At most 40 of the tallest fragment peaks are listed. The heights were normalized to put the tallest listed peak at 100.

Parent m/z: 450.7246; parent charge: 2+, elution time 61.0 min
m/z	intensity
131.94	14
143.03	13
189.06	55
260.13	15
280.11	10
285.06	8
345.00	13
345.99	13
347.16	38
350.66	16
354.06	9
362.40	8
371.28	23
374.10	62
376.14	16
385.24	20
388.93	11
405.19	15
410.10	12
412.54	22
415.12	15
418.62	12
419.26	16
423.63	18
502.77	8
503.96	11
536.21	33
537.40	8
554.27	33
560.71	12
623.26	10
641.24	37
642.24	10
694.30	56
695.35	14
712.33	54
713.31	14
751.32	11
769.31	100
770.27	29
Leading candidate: DTHSISAGL
Confidence in the match: 99%
Calculated monoisotopic mass: 899.4349 Da; Cleavages seen: 5 of 8; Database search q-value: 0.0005; Source protein: Tryptophan synthase (trp2, O13831); Neutral mass: 899.435 Da
Ions assigned: y1 131.94 | y2 or a2 189.06 | y3 260.13 | y4 347.16 | b3 354.06 | b5-18 536.21 | b5-18 iso1 537.40 | b5 554.27 | b6-18 623.26 | b6 641.24 | b6 iso1 642.24 | b7-18 694.30 | b7-18 iso1 695.35 | b7 712.33 | b7 iso1 713.31 | b8-18 751.32 | b8 769.31 | b8 iso1 770.27

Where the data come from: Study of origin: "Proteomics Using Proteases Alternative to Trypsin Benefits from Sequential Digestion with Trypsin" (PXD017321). organism=Schizosaccharomyces pombe OY26. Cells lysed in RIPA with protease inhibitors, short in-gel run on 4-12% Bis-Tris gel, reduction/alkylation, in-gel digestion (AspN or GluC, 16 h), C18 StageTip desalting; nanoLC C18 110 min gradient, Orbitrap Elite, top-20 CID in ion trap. Experimental condition: strain: oy26; material: whole cell lysate; extract: in-gel digest with AspN. Peptides were produced with Asp-N as the protease. Instrument and fragmentation method: LTQ Orbitrap Elite, CID. The fragment scans are low resolution (about ±0.5 m/z).